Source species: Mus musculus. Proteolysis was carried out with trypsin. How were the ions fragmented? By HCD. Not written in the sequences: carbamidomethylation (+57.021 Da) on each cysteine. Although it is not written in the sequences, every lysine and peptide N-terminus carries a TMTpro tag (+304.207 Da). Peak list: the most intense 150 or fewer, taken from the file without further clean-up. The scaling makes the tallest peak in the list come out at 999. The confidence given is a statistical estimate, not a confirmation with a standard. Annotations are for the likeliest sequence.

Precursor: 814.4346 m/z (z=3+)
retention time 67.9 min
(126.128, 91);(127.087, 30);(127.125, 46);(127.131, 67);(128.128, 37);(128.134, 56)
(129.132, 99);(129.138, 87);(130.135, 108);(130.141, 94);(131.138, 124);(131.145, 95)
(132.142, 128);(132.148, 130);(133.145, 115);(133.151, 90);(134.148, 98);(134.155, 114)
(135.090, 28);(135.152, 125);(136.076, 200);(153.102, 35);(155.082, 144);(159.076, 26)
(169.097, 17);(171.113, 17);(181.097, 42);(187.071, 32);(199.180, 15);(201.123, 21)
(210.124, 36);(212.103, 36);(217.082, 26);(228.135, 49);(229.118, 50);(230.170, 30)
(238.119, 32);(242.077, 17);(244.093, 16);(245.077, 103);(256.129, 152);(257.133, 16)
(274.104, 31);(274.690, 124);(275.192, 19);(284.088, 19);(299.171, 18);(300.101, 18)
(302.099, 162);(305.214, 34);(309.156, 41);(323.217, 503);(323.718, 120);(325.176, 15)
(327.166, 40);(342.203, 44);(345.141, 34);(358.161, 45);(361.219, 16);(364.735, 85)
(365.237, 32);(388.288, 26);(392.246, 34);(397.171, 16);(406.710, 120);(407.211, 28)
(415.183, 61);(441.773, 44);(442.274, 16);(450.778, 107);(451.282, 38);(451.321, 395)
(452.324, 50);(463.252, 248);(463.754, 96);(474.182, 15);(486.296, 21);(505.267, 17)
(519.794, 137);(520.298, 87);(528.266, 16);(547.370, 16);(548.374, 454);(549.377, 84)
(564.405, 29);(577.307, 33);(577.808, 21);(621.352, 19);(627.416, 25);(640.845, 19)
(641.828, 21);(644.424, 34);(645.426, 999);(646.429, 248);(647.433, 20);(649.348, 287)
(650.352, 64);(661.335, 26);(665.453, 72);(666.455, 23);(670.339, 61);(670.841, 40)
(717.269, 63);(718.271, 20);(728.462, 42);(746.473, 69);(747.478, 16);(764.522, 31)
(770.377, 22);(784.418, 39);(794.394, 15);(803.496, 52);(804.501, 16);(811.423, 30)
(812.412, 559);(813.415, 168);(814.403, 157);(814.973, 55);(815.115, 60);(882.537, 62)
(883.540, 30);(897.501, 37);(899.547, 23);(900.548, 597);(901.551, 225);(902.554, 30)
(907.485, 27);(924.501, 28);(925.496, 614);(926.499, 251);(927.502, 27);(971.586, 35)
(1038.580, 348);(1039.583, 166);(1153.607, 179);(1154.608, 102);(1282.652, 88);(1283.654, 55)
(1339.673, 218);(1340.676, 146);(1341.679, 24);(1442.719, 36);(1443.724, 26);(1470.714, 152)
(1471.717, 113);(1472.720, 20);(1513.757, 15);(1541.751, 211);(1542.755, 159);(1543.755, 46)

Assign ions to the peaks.
451.321 y1 +K, 548.374 y2 +P, 274.690 y2(2+), 645.426 y3 +P, 323.217 y3(2+), 746.473 y4 +T, 803.496 y5 +G, 900.548 y6 +P, 450.778 y6(2+), 971.586 y7 +A, 486.296 y7(2+), 392.246 b1 +S, 649.348 b3 +QE, 812.412 b4 +Y, 925.496 b5 +L, 1038.580 b6 +L, 1153.607 b7 +D, 1282.652 b8 +E, 1339.673 b9 +G, 1470.714 b10 +M, 1541.751 b11 +A, 627.416 y3-H2O, 728.462 y4-H2O, 364.735 y4-H2O(2+), 882.537 y6-H2O, 441.773 y6-H2O(2+), 794.394 b4-H2O, 907.485 b5-H2O, 621.352 a3, 784.418 a4, 897.501 a5, 1442.719 a10, 1513.757 a11, 127.087 internal PG-CO, 155.082 internal PG, 159.076 internal GT, 169.097 internal AP, 187.071 internal EG, 201.123 internal LD-CO, 217.082 internal DE-CO, 229.118 internal LD, 238.119 internal PGT-H2O, 245.077 internal DE, 256.129 internal PGT, 284.088 internal DEG-H2O, 302.099 internal DEG, 327.166 internal APGT, 342.203 internal LLD, 358.161 internal LDE, 415.183 internal LDEG, 505.267 internal YLLD, 136.076 immonium Y, 305.214 cleaved tag, 126.128 reporter ion, 127.125 reporter ion, 127.131 reporter ion, 128.128 reporter ion, 128.134 reporter ion, 129.132 reporter ion, 129.138 reporter ion, 130.135 reporter ion, 130.141 reporter ion, 131.138 reporter ion, 131.145 reporter ion, 132.142 reporter ion, 132.148 reporter ion, 133.145 reporter ion, 133.151 reporter ion, 134.148 reporter ion, 134.155 reporter ion, 135.152 reporter ion, 257.133 internal PGT isotope, 275.192 y2(2+) isotope, 323.718 y3(2+) isotope, 365.237 y4-H2O(2+) isotope, 442.274 y6-H2O(2+) isotope, 451.282 y6(2+) isotope, 452.324 y1 isotope, 549.377 y2 isotope, 646.429 y3 isotope, 647.433 y3 2nd isotope, 650.352 b3 isotope, 747.478 y4 isotope, 804.501 y5 isotope, 813.415 b4 isotope, 883.540 y6-H2O isotope, 901.551 y6 isotope, 902.554 y6 2nd isotope, 926.499 b5 isotope, 927.502 b5 2nd isotope, 1039.583 b6 isotope, 1154.608 b7 isotope, 1283.654 b8 isotope, 1340.676 b9 isotope, 1341.679 b9 2nd isotope, 1443.724 a10 isotope, 1471.717 b10 isotope, 1472.720 b10 2nd isotope, 1542.755 b11 isotope, 1543.755 b11 2nd isotope

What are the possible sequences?
SQEYLLDEGMAPGTPPK, high

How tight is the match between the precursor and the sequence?
Against the calculated m/z of 814.4341, the error is +0.6 ppm.

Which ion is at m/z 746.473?
The identity of the m/z 746.473 peak is y4: the last 4 residues (TPPK), charge 1+.

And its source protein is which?
Caskin-1 (Caskin1, Q6P9K8), residues 728 to 744.